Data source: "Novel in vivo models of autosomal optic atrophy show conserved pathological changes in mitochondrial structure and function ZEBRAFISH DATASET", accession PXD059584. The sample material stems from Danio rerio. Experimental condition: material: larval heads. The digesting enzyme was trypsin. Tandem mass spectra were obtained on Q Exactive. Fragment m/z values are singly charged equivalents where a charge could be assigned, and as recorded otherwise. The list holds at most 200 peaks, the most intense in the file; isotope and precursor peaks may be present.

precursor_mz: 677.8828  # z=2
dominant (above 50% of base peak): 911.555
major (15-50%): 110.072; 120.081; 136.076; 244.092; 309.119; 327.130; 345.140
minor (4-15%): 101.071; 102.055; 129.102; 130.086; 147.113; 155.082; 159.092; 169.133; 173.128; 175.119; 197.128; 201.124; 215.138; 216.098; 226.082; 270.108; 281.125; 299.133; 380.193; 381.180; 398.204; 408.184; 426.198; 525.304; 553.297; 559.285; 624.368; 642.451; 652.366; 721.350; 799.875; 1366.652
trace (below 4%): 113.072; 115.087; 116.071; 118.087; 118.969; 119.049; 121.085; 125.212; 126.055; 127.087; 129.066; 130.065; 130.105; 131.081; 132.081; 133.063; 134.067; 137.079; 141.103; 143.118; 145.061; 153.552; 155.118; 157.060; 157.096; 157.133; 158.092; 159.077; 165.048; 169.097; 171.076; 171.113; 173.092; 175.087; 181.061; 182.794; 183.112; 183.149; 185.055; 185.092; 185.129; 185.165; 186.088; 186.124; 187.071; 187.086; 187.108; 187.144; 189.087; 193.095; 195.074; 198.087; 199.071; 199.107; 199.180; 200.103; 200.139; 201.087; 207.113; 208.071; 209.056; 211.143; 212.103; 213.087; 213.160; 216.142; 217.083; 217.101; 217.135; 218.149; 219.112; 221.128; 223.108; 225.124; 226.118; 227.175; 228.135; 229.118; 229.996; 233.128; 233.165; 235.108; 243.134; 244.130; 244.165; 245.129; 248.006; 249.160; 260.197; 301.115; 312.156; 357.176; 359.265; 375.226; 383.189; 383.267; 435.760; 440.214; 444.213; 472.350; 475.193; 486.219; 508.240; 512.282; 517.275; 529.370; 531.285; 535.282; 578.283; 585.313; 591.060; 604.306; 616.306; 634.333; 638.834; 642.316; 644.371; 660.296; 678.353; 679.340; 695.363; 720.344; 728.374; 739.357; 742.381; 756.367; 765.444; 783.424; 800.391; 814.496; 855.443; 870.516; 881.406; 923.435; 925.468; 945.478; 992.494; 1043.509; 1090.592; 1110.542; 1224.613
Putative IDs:
1. ENTVPGDLGLVLK, 0.99
Molecular formula: C60H103N15O20
Theoretical neutral mass: 1353.7504 Da
Precursor mass error: +0.5 ppm
Explained intensity: 38%
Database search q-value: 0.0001
From protein: Calmegin (clgn, Q08BY9)
Position in protein: 112-124
Fragment assignments: y9+ 911.555, b3-H2O+ 327.130, b3+ 345.140, b2+ 244.092, y1-H2O+ 129.102, y1+ 147.113, b2-H2O+ 226.082, y6+ 642.451, int PGDLGL 553.297, a1+ 102.055, b4-H2O+ 426.198, a2+ 216.098, y1-NH3+ 130.086, int PGD 270.108, y2+ 260.197, int PGDL 383.189, y8+ 814.496, int PGDLG 440.214, y5+ 529.370, y3+ 359.265, int LGLV 383.267, b4+ 444.213, y4+ 472.350, y1-H2O+ iso1 130.105, a2+ iso1 217.101